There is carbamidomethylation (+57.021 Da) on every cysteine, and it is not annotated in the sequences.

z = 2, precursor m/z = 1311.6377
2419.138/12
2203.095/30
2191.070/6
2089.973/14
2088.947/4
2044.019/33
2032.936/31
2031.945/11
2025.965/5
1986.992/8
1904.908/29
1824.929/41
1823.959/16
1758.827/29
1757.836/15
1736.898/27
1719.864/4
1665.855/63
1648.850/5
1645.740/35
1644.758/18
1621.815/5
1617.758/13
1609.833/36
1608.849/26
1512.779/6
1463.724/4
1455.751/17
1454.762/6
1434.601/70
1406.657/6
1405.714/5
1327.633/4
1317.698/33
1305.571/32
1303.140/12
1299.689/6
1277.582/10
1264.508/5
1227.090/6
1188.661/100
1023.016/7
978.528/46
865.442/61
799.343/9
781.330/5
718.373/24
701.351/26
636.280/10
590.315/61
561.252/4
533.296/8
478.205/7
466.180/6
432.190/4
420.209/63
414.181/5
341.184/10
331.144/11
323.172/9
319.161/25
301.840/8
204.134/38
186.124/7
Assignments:
186.124,y2-H2O
204.134,y2
319.161,y3
331.144,b3
414.181,b4-H2O
420.209,y4
432.190,b4
533.296,y5
561.252,b5-H2O
590.315,y6
636.280,b6
701.351,y7-NH3
718.373,y7
781.330,b7-H2O
799.343,b7
865.442,y8
978.528,y9
1188.661,y11
1299.689,y12-H2O
1303.140,precursor-NH3++
1305.571,b13
1317.698,y12
1434.601,b14
1454.762,y13
1608.849,y15
1644.758,b16
1648.850,y16-NH3
1665.855,y16
1719.864,y17-NH3
1736.898,y17
1757.836,b17
1758.827,b17 iso1
1904.908,b18
1986.992,y19
2032.936,b19
2044.019,y20
2089.973,b20
2191.070,y21
2203.095,b21
2419.138,b23
Candidate peptides: {"AVCTFGYSAGPGHEPILFQGITDGK": "99%"}
Modified residues: only the fixed ones
Molecular formula: C118H176N30O36S
Monoisotopic mass: 2621.2584 Da
Matched intensity: 79%
From protein: Inosine triphosphate pyrophosphatase (SMACR_04510, A0A8S8ZZI9)
Protein positions: 114-138
Neutral mass: 2621.261 Da
Residues the ladder does not order: A1-C3, P11-G12, P15-I16, G24-K25

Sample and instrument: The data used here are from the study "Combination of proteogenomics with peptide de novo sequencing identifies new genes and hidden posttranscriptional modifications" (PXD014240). The analysed material came from Sordaria macrospora. Recorded for this sample: strain: R19027 (wild type); genotype: wild type; genome: PRJNA391581; material: mycelium; time: 7 days; medium: BMM liquid medium; method: trypsin digestion, pH 8. Proteins were cut into peptides with trypsin.